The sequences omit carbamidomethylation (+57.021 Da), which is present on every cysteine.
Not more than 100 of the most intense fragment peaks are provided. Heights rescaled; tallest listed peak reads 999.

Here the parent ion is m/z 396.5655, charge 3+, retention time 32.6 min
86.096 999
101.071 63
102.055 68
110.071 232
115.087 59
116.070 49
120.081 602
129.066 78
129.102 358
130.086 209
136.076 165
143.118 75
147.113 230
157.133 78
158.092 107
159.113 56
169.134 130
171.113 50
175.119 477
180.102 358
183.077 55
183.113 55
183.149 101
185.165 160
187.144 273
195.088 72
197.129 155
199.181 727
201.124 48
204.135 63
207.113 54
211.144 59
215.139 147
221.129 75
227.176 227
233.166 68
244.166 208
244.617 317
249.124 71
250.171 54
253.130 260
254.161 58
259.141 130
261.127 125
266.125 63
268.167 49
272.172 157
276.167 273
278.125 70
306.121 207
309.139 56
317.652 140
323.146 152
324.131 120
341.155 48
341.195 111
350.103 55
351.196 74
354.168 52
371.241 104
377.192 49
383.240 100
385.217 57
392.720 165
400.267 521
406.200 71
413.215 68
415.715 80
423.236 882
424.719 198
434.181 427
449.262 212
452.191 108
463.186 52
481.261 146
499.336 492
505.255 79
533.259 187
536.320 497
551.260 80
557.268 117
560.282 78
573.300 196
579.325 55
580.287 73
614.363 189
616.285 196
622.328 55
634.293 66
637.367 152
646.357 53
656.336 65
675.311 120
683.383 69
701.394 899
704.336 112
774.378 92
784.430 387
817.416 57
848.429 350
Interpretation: ILLM[+15.9949]SDVPRK
ID confidence: 99%
Modified residues: oxidation on M4
Intensity explained: 38%
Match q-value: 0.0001
Species: Pisum sativum
Stretches of unproven order: P8-R9
Interpreted peaks:
86.096 imm L/I
129.102 y1-H2O
130.086 y1-NH3
147.113 y1
199.181 a2
227.176 b2
250.171 y4++
350.103 int(M[+15.9949]SD)
383.240 y3-NH3
392.720 y7-CH4SO++
400.267 y3
415.715 y7-H2O++
424.719 y7++
449.262 y8-CH4SO++
463.186 int(LM[+15.9949]SD)
481.261 y8++
499.336 y4
614.363 y5
683.383 y6-H2O
701.394 y6
784.430 y7-CH4SO
848.429 y7
Probable second peptide in the scan: EGHQVTLFTR, 3+, precursor 396.54. Ions: y1 175.119, y2 276.167, b3 324.131, y3 423.236, b4 452.191, y4 536.320, b5 551.260, y5 637.367

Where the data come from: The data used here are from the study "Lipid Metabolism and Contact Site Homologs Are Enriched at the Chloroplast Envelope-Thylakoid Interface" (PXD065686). The sample originates from Lathyrus oleraceus. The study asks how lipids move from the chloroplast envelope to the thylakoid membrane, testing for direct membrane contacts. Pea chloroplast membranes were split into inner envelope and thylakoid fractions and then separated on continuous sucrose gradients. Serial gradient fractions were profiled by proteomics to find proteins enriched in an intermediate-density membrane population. The sample: material: chloroplast membrane fraction; extract: sucrose gradient membrane fraction, in-gel tryptic digest. The digestion used trypsin. Spectra were acquired on Orbitrap Eclipse.